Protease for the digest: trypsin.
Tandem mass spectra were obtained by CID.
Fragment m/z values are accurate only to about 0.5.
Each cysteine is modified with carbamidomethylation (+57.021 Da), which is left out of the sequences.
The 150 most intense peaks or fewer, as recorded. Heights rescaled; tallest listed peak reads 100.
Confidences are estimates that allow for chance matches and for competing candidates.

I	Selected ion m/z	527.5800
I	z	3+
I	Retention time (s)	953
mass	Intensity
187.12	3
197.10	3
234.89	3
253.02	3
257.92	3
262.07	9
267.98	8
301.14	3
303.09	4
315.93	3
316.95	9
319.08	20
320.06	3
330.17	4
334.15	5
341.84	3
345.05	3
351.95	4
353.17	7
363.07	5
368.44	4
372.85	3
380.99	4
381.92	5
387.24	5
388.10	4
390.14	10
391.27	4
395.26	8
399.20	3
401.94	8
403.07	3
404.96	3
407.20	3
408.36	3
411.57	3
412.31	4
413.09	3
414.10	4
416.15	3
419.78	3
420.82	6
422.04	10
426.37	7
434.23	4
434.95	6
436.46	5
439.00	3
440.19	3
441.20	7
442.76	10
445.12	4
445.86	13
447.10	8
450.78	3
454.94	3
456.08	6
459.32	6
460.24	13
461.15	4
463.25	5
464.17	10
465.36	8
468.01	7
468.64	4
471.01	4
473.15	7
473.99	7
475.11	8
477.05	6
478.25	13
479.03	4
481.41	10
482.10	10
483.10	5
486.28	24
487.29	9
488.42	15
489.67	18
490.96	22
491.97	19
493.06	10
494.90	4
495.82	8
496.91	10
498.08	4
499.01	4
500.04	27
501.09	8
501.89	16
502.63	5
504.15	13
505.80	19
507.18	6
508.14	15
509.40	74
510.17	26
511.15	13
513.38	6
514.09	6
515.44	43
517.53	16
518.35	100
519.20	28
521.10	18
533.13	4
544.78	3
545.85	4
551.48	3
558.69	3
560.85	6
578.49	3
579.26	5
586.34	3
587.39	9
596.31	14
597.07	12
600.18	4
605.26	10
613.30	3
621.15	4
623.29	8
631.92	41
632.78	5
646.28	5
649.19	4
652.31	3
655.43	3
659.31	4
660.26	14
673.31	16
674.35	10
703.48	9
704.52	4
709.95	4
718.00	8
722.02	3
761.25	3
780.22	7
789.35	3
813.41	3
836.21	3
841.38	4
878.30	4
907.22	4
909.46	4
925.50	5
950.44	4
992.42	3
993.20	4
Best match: SSSQSQSSVGGAGAAGSR [99%]
Modifications: none; Molecular formula: C59H101N23O28; Calculated mass: 1579.7186 Da; Explained intensity: 22%; Observed mass: 1579.718 Da
What each peak is: y2 or b3 262.07, y3 319.08, y4 or b4 390.14, y10++ 401.94, b11++ 496.91, y6 518.35, y6 M+1 519.20, y14++ or b14++ 596.31, b6 605.26, b15++ 631.92, y8 646.28, b16++ or y15++ 660.26, y9 703.48, y9 M+1 704.52, b9 878.30, b11 992.42